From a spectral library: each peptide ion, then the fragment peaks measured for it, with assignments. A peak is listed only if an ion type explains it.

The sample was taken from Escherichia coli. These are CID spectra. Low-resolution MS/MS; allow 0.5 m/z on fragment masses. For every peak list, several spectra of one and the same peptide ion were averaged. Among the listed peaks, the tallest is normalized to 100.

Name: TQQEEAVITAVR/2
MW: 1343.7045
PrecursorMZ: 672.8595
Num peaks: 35
230.1 12 b2
274.2 14 y2
345.2 31 y3
358.1 9 b3
446.2 100 y4
447.3 17 y4+i
487.1 11 b4
558.3 40 y10^2
559.3 90 y5
560.4 23 y5+i
598.2 7 b5-H2O
616.2 13 b5
617.2 6 b5+i
658.3 51 y6
659.4 14 y6+i
663.9 19 p-H2O^2
729.4 47 y7
730.5 14 y7+i
768.2 14 b7-H2O
769.2 15 b7-NH3
858.4 37 y8
859.6 13 y8+i
899.3 36 b8
900.2 20 b8+i
987.5 47 y9
988.5 20 y9+i
1000.3 20 b9
1001.2 10 b9+i
1053.3 6 b10-H2O
1071.3 9 b10
1097.5 8 y10-H2O
1115.5 93 y10
1116.6 50 y10+i
1170.4 16 b11
1171.4 9 b11+i
Reliability: high

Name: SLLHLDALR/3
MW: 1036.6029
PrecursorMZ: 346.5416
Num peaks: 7
173.1 14 a2
201.1 5 b2
363.0 3 y6^2
419.4 100 y7^2
475.9 3 y8^2
587.3 4 y5
588.4 1 y5+i
Reliability: high

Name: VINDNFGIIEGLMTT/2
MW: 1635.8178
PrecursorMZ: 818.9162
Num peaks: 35
334.1 7 y3-H2O
352.2 5 y3
504.2 18 y5-H2O
505.2 6 y5-H2O+i
522.2 13 y5
556.1 7 b5
651.2 26 y6
652.1 6 y6+i
686.0 8 b6-NH3
703.1 43 b6
743.3 8 b7-NH3
764.2 100 y7
765.3 19 y7+i
856.3 58 b8-NH3
857.3 13 b8-NH3+i
873.2 69 b8
874.3 25 b8+i
877.2 4 y8
916.3 16 y9-H2O
934.4 10 y9
935.4 6 y9+i
968.3 6 b9-H2O
969.3 16 b9-NH3
986.3 37 b9
987.3 10 b9+i
1081.3 5 y10
1115.4 36 b10
1116.4 10 b10+i
1285.6 20 b12
1286.5 8 b12+i
1292.5 6 y12-H2O
1406.4 14 y13-H2O
1407.5 9 y13-H2O+i
1416.6 21 b13
1417.5 11 b13+i
Reliability: high

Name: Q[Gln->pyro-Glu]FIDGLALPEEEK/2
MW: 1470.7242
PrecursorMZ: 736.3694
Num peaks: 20
387.3 3 y3-H2O
405.2 2 y3
544.2 7 b5
613.3 2 y5-H2O
631.2 100 y5
632.2 19 y5+i
639.3 5 b6-H2O
657.0 62 b6
658.1 16 b6+i
710.1 11 b7-H2O
711.1 3 b7-H2O+i
744.4 11 y6
745.4 1 y6+i
815.3 33 y7
816.3 8 y7+i
824.2 2 b8-NH3
841.1 76 b8
842.2 20 b8+i
985.6 3 y9
1100.5 2 y10
Reliability: high